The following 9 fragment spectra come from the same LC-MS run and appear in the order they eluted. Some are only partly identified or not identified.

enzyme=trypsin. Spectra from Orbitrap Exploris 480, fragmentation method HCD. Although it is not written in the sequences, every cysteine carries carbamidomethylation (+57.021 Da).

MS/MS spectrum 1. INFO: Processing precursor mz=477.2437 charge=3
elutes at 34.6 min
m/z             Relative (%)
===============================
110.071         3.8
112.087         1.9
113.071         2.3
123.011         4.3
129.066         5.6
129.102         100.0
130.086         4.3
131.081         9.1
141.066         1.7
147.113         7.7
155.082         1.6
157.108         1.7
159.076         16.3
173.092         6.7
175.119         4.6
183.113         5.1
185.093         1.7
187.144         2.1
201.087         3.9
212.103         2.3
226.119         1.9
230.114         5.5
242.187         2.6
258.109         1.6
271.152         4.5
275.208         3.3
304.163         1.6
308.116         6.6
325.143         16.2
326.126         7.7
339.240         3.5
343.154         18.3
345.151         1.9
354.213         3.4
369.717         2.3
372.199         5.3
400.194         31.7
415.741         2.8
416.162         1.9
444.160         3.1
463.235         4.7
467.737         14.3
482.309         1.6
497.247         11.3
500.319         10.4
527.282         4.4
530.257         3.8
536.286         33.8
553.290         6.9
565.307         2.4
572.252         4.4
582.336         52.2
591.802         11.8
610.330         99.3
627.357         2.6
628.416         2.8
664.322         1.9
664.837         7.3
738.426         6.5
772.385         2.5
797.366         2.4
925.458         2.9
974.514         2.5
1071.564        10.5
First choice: unidentified

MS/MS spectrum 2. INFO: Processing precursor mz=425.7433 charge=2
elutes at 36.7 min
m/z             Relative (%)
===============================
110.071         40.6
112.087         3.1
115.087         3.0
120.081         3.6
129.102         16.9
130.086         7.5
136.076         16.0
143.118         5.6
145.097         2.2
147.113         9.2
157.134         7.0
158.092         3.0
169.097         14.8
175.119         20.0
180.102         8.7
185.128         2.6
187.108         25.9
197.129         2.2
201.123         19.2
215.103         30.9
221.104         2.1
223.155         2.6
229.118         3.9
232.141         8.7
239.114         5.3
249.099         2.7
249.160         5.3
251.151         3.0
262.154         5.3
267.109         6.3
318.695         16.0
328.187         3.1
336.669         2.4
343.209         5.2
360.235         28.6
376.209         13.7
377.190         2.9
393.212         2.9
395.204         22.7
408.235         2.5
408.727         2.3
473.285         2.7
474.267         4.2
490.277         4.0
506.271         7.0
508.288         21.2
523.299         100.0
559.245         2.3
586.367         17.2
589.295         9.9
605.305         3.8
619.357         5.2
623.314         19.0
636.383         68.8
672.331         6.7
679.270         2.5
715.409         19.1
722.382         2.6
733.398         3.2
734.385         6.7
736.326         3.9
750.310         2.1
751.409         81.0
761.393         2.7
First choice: VDIYGRK (80%)
Peaks accounted for: y4 at 523.30, y6 at 751.41, y5 at 636.38, b2 at 215.10, y3 at 360.24, a2 at 187.11, int. DI-CO at 201.12, y1-H2O at 129.10, imm. Y at 136.08, y5++ at 318.70, y6++ at 376.21, y1 at 147.11, y1-NH3 at 130.09, y4-NH3 at 506.27, y6-NH3 at 734.39, y4++ at 262.15, y5-NH3 at 619.36, y3-NH3 at 343.21, int. IYGR at 490.28, int. DI at 229.12, y6-H2O at 733.40, b3 at 328.19, imm. R-NH3 at 112.09, int. YGR at 377.19

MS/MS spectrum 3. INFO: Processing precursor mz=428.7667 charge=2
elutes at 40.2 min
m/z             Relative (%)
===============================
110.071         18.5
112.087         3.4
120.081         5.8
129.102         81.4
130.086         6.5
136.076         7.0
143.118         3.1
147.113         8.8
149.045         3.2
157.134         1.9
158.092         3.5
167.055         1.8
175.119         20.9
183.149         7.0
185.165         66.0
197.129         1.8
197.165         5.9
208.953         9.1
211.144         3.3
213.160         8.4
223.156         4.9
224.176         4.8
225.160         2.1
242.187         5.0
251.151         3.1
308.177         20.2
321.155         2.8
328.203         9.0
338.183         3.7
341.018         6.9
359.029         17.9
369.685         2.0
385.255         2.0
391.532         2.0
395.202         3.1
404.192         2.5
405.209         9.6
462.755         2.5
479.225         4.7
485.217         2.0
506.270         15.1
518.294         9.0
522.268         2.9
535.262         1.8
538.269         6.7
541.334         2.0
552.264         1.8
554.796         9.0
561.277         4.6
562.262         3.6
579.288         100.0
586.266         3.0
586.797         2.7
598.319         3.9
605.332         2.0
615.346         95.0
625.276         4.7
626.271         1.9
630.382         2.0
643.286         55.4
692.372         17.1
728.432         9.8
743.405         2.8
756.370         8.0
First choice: no reliable match

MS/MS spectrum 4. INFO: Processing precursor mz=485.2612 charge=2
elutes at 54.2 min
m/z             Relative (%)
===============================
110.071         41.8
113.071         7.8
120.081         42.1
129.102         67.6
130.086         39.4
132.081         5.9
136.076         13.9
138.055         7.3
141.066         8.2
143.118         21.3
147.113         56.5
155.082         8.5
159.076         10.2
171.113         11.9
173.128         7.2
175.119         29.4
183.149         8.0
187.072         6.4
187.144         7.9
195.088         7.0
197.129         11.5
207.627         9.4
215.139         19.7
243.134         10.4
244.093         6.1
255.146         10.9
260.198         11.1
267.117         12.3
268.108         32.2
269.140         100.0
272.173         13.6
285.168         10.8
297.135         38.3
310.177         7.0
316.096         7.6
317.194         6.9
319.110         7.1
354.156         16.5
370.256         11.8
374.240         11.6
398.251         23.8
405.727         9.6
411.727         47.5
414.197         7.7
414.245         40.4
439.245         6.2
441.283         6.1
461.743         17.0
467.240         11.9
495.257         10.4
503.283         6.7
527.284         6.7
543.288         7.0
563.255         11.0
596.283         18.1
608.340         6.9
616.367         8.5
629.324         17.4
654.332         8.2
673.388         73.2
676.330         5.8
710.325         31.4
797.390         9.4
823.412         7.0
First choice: unassigned

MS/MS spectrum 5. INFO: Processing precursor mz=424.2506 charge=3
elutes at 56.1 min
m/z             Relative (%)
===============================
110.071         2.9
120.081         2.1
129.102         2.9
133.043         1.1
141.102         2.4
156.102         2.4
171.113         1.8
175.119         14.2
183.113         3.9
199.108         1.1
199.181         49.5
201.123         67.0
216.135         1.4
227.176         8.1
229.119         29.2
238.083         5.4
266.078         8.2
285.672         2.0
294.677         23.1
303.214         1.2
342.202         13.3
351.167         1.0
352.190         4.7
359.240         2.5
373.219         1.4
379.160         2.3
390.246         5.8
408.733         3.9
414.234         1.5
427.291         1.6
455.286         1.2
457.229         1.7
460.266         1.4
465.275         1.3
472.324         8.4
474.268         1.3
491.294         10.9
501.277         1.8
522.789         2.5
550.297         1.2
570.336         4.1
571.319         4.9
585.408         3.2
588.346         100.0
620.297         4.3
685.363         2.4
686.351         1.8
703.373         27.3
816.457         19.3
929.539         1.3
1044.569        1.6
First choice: unidentified

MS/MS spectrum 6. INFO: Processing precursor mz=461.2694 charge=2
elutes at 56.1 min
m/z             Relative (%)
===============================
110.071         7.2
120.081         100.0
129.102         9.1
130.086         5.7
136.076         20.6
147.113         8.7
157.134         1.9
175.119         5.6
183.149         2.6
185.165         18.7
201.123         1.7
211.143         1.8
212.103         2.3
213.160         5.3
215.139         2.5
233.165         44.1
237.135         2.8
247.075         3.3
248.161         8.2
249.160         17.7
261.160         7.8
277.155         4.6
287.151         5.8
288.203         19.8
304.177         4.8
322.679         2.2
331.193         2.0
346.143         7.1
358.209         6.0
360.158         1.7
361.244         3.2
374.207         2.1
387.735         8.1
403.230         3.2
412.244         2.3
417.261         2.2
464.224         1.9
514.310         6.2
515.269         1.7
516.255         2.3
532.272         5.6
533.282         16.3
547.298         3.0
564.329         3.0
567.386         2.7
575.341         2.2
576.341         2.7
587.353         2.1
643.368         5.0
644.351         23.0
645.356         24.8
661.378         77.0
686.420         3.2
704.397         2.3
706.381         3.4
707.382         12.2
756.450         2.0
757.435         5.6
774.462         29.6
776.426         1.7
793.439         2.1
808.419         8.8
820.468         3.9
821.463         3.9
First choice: FLRIMNK (55%)
Peaks accounted for: imm. F at 120.08, b5 at 661.38, a2 at 233.17, y6 at 774.46, b5-NH3 at 644.35, y1-H2O at 129.10, y1 at 147.11, y6++ at 387.74, b2 at 261.16, y1-NH3 at 130.09, y6-NH3 at 757.44, b5-H2O at 643.37, b3 at 417.26, b5-NH3++ at 322.68, b5++ at 331.19

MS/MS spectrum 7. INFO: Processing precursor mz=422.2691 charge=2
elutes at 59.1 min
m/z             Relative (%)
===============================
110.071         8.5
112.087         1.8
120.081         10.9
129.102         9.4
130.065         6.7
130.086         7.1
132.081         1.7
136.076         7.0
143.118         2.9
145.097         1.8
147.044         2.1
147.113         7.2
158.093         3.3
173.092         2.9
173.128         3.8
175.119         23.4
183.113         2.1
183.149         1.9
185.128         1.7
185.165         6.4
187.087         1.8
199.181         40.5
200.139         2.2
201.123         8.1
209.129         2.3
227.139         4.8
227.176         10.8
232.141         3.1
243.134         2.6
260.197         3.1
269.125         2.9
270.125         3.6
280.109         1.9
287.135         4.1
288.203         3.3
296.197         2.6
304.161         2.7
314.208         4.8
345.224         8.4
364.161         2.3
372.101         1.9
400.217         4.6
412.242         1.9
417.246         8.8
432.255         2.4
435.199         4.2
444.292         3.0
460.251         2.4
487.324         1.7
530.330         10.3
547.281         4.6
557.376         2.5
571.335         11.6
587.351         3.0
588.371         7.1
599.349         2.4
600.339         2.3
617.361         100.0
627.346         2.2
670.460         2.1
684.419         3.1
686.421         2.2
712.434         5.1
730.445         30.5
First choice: ILSLLER (95%)
Chemical formula: C38H70N10O11
Calculated monoisotopic mass: 842.5226 Da
Order taken from the database: none
Peaks accounted for: y5 at 617.36, a2 at 199.18, y6 at 730.45, y1 at 175.12, b2 at 227.18, y4 at 530.33, y3 at 417.25, int. LS at 201.12, y6-H2O at 712.43, b3 at 314.21, y3-NH3 at 400.22, y2-NH3 at 287.14, int. LS-CO at 173.13, y1-NH3 at 158.09, y2 at 304.16, b3-H2O at 296.20, int. LE at 243.13, y5-H2O at 599.35, y5-NH3 at 600.34, int. LS-H2O at 183.11, imm. R-NH3 at 112.09

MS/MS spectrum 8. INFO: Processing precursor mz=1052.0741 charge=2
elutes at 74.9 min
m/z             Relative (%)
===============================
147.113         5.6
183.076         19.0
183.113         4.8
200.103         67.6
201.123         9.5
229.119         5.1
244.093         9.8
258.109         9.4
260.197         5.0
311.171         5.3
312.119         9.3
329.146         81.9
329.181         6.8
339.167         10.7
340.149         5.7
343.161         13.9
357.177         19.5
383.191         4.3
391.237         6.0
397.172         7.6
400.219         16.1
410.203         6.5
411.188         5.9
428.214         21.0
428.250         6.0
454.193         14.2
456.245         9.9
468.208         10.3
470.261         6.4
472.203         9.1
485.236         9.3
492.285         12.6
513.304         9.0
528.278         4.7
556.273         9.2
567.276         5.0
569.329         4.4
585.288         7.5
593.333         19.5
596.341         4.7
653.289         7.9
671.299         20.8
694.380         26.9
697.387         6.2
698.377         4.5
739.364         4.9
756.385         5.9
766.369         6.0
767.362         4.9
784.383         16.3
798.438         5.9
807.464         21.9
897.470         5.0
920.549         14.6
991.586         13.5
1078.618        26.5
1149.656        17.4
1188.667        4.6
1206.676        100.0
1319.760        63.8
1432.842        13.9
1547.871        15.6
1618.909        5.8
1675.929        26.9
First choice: AQEVGADIIGASALLTTTMIK (99%)
Chemical formula: C91H159N23O31S
Calculated monoisotopic mass: 2102.1293 Da
Order taken from the database: A1-Q2
Peaks accounted for: y12 at 1206.68, b3 at 329.15, b2 at 200.10, y13 at 1319.76, y6 at 694.38, y17 at 1675.93, y10 at 1078.62, y7 at 807.46, b4 at 428.21, b7 at 671.30, int. QEV at 357.18, y5 at 593.33, b2-NH3 at 183.08, y11 at 1149.66, b8 at 784.38, a4 at 400.22, y15 at 1547.87, y8 at 920.55, int. VGAD at 343.16, y14 at 1432.84, y9 at 991.59, y4 at 492.29, int. QEV-H2O at 339.17, b5-NH3 at 468.21, int. GAD at 244.09, int. EV-CO at 201.12, int. QE at 258.11, b3-NH3 at 312.12, b5 at 485.24, b6 at 556.27, b7-H2O at 653.29, int. IGAS at 329.18, b4-H2O at 410.20, b8-H2O at 766.37, y3 at 391.24, a8 at 756.39, b4-NH3 at 411.19, y16 at 1618.91, y1 at 147.11, int. EV at 229.12, y2 at 260.20, b9 at 897.47, b8-NH3 at 767.36, a6 at 528.28, y12-H2O at 1188.67

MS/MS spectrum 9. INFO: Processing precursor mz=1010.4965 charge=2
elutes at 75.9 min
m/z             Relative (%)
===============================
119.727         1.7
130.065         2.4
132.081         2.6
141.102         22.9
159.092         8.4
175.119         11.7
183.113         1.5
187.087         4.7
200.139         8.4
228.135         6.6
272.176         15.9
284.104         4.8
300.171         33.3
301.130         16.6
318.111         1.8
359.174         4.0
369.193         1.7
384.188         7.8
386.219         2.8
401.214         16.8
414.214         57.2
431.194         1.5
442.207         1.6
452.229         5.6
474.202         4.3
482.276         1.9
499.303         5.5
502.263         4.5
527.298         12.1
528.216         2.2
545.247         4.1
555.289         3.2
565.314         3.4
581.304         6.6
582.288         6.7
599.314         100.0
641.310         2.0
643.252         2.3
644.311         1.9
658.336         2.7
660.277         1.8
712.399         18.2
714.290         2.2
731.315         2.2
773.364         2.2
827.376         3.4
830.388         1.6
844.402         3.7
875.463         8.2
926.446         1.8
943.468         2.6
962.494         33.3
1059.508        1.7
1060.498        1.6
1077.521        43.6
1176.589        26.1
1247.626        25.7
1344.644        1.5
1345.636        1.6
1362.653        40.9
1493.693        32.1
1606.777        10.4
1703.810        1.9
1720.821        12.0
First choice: IWNLMDAVDSYIPTPER (99%)
Chemical formula: C91H138N22O28S
Calculated monoisotopic mass: 2018.9772 Da
Order taken from the database: I1-W2, P15-E16
Peaks accounted for: y5 at 599.31, b3 at 414.21, y9 at 1077.52, y12 at 1362.65, y8 at 962.49, b2 at 300.17, y13 at 1493.69, y10 at 1176.59, y11 at 1247.63, y6 at 712.40, y3 at 401.21, int. WN at 301.13, a2 at 272.18, b4 at 527.30, y15 at 1720.82, y1 at 175.12, y14 at 1606.78, int. NL-CO at 200.14, imm. W at 159.09, y7 at 875.46, y3-NH3 at 384.19, y5-NH3 at 582.29, y5-H2O at 581.30, int. NL at 228.14, a4 at 499.30, y4 at 502.26, int. NLMD at 474.20, int. NLM at 359.17, b7 at 844.40, b7-NH3 at 827.38, a3 at 386.22, b5 at 658.34, b8 at 943.47, b6 at 773.36, b5-NH3 at 641.31, int. MDA at 318.11, b8-NH3 at 926.45, y9-H2O at 1059.51, y12-NH3 at 1345.64, y9-NH3 at 1060.50, y12-H2O at 1344.64, int. LMDA at 431.19